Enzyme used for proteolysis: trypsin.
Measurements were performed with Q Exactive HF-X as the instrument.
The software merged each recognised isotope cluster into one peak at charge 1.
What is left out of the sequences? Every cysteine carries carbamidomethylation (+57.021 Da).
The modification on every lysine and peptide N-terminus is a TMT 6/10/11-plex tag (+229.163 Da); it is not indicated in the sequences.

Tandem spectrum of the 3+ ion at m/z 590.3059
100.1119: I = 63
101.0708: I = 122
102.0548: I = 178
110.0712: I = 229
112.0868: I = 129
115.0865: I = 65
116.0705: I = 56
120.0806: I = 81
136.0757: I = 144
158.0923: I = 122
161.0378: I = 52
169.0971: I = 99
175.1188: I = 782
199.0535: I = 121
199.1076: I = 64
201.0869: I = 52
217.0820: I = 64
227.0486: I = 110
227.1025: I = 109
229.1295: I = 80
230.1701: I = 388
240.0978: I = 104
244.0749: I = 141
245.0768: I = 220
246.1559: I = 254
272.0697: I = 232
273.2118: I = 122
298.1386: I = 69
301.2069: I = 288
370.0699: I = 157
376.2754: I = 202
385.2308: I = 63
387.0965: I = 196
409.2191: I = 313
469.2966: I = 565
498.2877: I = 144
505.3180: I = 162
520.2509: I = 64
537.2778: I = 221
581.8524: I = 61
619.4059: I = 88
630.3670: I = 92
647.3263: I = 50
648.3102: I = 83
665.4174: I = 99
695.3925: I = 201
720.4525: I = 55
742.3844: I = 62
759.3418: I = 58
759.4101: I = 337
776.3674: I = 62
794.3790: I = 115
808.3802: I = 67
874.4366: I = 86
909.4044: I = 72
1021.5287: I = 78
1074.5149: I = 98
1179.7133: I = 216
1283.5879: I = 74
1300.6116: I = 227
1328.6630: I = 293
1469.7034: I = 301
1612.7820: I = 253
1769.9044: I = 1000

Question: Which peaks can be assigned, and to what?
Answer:
175.12,y1
630.37,y5
759.41,y6
874.44,y7
1074.51,y9
1300.61,y11
301.21,b1
469.30,b3
695.39,b5
158.09,y1-17
385.23,y3-17
742.38,y6-17
1283.59,y11-17
273.21,a1
298.14,internal-APE
102.05,imm(E)
112.09,imm(R-17)
230.17,intact tag

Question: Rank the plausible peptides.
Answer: APAPEAEDEEVARR [almost certain]

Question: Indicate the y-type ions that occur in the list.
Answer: y1, y5, y6, y7, y9 and y11.

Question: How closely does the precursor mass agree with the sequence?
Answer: We calculate m/z 590.3058, so the error is +0.2 ppm.

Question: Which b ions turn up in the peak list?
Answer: b1, b3 and b5.

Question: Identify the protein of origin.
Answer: Retinol dehydrogenase 13 (RDH13, Q8NBN7), residues 295 to 308.